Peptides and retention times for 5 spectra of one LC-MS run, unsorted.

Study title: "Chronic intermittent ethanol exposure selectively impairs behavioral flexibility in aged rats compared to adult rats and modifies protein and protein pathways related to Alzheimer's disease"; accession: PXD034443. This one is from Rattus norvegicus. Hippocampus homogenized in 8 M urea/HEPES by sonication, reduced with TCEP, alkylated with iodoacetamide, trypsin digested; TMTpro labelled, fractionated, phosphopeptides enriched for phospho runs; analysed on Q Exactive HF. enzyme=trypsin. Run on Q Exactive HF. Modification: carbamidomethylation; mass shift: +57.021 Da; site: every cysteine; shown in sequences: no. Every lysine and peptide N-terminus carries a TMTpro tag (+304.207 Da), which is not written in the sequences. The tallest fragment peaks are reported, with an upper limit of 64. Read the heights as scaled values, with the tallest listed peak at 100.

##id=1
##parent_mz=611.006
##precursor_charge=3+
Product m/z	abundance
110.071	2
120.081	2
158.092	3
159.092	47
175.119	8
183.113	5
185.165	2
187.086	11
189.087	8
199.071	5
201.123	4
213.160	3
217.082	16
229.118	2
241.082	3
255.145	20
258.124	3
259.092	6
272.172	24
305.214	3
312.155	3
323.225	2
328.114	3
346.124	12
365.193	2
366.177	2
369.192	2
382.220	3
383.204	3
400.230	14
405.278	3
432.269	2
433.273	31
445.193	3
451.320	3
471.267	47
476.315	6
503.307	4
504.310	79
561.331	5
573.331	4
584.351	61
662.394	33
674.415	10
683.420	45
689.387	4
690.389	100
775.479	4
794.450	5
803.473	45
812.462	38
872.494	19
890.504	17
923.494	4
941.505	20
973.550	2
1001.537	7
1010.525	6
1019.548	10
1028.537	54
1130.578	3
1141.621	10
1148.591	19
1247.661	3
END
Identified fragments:
- 690.389: b(3)
- 504.310: b(2)
- 584.351: y(5)
- 1028.537: y(9)
- 159.092: imm. W
- 471.267: y(4)
- 803.473: b(4)
- 683.420: y(6)
- 812.462: y(7)
- 662.394: a(3)
- 433.273: b(1)
- 272.172: y(2)
- 941.505: y(8)
- 255.145: y(2)-NH3
- 1148.591: b(7)
- 872.494: b(5)-H2O
- 890.504: b(5)
- 217.082: int. SE
- 400.230: y(3)
- 346.124: int. SEE
- 1019.548: b(6)
- 1141.621: y(10)
- 175.119: y(1)
- 189.087: int. SE-CO
- 1001.537: b(6)-H2O
- 259.092: int. EE
- 476.315: a(2)
- 1010.525: y(9)-H2O
- 199.071: int. SE-H2O
- 794.450: y(7)-H2O
- 183.113: int. LS-H2O
- 201.123: int. LS
- 923.494: y(8)-H2O
- 775.479: a(4)
- 241.082: int. EE-H2O
- 305.214: tag ion
- 258.124: int. AW
- 383.204: y(3)-NH3
- 328.114: int. SEE-H2O
- 1130.578: b(7)-H2O
- 382.220: y(3)-H2O
- 158.092: y(1)-NH3
- 405.278: a(1)
- 213.160: int. VL
- 445.193: int. SEEV
- 1247.661: b(8)
- 185.165: int. VL-CO
- 229.118: int. EV
What it could be:
1) QAWLSEEVLAQPR: confident, 99%
Retention time: 74.7 min

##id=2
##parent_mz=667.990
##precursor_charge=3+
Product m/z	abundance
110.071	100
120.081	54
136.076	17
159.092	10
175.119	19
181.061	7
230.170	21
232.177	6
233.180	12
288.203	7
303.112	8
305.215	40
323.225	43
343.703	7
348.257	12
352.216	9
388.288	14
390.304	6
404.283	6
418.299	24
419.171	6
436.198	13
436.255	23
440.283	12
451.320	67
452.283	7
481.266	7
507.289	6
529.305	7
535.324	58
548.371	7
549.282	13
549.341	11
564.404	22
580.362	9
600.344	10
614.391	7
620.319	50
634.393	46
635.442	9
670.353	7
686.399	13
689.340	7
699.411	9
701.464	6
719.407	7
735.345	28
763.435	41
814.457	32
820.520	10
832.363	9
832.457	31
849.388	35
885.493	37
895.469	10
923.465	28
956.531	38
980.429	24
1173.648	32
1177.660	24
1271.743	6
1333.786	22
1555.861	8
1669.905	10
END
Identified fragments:
- 535.324: b(2)
- 620.319: y(5)
- 634.393: b(3)
- 763.435: b(4)
- 305.215: tag ion
- 849.388: y(7)
- 735.345: y(6)
- 923.465: b(5)
- 980.429: y(8)
- 436.255: b(1)
- 175.119: y(1)
- 549.282: y(4)
- 436.198: y(3)
- 895.469: a(5)
- 832.363: y(7)-NH3
- 419.171: y(3)-NH3
What it could be:
1) MVVECVMNN[+0.9840]AICTR: confident, 99%
Retention time: 73.3 min

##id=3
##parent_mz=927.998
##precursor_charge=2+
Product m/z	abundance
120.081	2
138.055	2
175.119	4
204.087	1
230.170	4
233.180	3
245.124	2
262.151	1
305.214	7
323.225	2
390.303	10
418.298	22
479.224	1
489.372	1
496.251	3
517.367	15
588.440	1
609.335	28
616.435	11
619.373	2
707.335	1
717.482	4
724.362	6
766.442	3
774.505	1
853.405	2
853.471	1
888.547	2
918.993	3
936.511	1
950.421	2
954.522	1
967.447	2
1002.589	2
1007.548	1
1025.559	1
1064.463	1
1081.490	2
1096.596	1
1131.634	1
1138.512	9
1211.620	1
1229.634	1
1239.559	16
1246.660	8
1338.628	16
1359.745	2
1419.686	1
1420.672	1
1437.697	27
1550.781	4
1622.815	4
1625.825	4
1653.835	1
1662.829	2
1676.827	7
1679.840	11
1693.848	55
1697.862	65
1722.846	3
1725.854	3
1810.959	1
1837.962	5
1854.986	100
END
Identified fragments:
- 1854.986: precursor
- 609.335: y(5)
- 1437.697: y(13)
- 418.298: b(1)
- 1338.628: y(12)
- 1239.559: y(11)
- 517.367: b(2)
- 616.435: b(3)
- 390.303: a(1)
- 1138.512: y(10)
- 1246.660: b(9)
- 305.214: tag ion
- 724.362: y(6)
- 717.482: b(4)
- 175.119: y(1)
- 496.251: y(4)
- 918.993: precursor-H2O++
- 967.447: y(8)
- 245.124: y(2)-NH3
- 120.081: imm. F
- 1081.490: y(9)
- 1002.589: b(7)
- 950.421: y(8)-NH3
- 888.547: b(6)
- 853.405: y(7)
- 1359.745: b(10)
- 1064.463: y(9)-NH3
- 774.505: b(5)
- 1131.634: b(8)
- 1420.672: y(13)-NH3
- 707.335: y(6)-NH3
- 489.372: a(2)
- 1419.686: y(13)-H2O
- 479.224: y(4)-NH3
- 1229.634: b(9)-NH3
- 262.151: y(2)
- 588.440: a(3)
What it could be:
1) IVVTGNNEDISFSR: confident, 99%
Retention time: 66.7 min

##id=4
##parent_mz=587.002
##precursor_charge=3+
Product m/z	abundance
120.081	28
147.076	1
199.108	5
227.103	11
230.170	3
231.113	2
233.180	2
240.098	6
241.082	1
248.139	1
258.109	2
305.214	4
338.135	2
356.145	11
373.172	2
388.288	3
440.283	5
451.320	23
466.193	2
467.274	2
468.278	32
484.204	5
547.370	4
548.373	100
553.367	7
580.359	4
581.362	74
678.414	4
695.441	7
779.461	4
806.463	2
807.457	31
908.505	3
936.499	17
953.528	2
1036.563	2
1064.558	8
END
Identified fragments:
- 548.373: y(2)
- 581.362: b(2)
- 468.278: b(1)
- 807.457: b(4)
- 120.081: imm. F
- 451.320: y(1)
- 936.499: b(5)
- 227.103: int. PE
- 356.145: int. PEE
- 1064.558: b(6)
- 695.441: y(3)
- 553.367: a(2)
- 240.098: int. EQ-H2O
- 440.283: a(1)
- 484.204: int. PEEQ
- 199.108: int. PE-CO
- 305.214: tag ion
- 678.414: b(3)
- 779.461: a(4)
- 908.505: a(5)
- 258.109: int. EQ
- 338.135: int. PEE-H2O
- 1036.563: a(6)
What it could be:
1) YLPEEQFPK: confident, 99%
Retention time: 68.8 min

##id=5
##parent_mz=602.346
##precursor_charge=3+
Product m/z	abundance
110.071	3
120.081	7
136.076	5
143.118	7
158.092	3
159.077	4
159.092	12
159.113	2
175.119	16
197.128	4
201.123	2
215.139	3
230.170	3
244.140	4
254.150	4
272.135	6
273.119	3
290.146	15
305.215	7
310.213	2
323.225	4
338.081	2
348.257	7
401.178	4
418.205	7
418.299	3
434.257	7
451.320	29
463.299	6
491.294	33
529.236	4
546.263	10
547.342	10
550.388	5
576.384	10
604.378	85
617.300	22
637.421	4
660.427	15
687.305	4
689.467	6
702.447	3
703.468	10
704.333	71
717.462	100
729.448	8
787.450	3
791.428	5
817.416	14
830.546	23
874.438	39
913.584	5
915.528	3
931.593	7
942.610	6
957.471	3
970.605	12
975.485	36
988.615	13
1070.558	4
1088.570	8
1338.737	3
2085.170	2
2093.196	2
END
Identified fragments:
- 717.462: b(3)
- 604.378: b(2)
- 704.333: y(6)
- 874.438: y(8)
- 975.485: y(9)
- 491.294: b(1)
- 830.546: b(4)
- 617.300: y(5)
- 175.119: y(1)
- 290.146: y(2)
- 817.416: y(7)
- 988.615: b(6)
- 970.605: b(6)-H2O
- 159.092: imm. W
- 546.263: y(4)
- 576.384: a(2)
- 1088.570: y(10)
- 418.205: y(3)
- 305.215: tag ion
- 931.593: b(5)
- 689.467: a(3)
- 463.299: a(1)
- 272.135: y(2)-H2O
- 913.584: b(5)-H2O
- 159.077: int. TG
- 197.128: int. LT-H2O
- 401.178: y(3)-NH3
- 687.305: y(6)-NH3
- 1070.558: y(10)-H2O
- 529.236: y(4)-NH3
- 957.471: y(9)-H2O
- 158.092: y(1)-NH3
- 215.139: int. LT
- 273.119: y(2)-NH3
- 201.123: int. IS
What it could be:
1) WLLLTGISAQQN[+0.9840]R: confident, 99%
Retention time: 92.8 min